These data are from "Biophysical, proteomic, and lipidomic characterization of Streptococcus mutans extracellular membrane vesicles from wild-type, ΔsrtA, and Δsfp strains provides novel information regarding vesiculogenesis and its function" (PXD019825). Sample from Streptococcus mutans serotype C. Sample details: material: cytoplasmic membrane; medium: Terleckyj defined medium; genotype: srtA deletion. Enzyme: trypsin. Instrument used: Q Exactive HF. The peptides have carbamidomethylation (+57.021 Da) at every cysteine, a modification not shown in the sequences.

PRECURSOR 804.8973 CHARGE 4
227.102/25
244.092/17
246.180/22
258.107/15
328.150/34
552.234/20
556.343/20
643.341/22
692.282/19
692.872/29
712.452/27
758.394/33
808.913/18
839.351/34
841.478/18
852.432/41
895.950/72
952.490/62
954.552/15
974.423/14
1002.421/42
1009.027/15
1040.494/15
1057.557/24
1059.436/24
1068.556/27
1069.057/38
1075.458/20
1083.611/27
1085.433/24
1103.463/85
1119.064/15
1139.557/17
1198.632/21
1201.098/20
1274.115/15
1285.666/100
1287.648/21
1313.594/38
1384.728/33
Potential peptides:
* TPEVDQFYTPLLSSTMVSDELERPNVVK with a sodium ion in place of a proton (+21.982 Da); the site is not settled, probability 90%
Source protein: Levansucrase (ftf, P11701)
Residues: 478-505
Taxon: Streptococcus mutans
Precursor neutral mass: 3215.560 Da
Peak assignments: {"y11": 1285.666, "b9": 1103.463, "y16++": 895.950, "y17++": 952.490, "b8": 1002.421, "y15++": 852.432, "b11": 1313.594, "b3": 328.150, "b7": 839.351, "y12": 1384.728, "y13++": 758.394, "y12++": 692.872, "y9": 1083.611, "y6": 712.452, "int PE": 227.102, "y19++": 1057.557, "y11++": 643.341, "y2": 246.180, "y10": 1198.632, "y5": 556.343, "b6": 692.282, "y14++": 808.913, "y7": 841.478, "y18++": 1009.027, "a8": 974.423}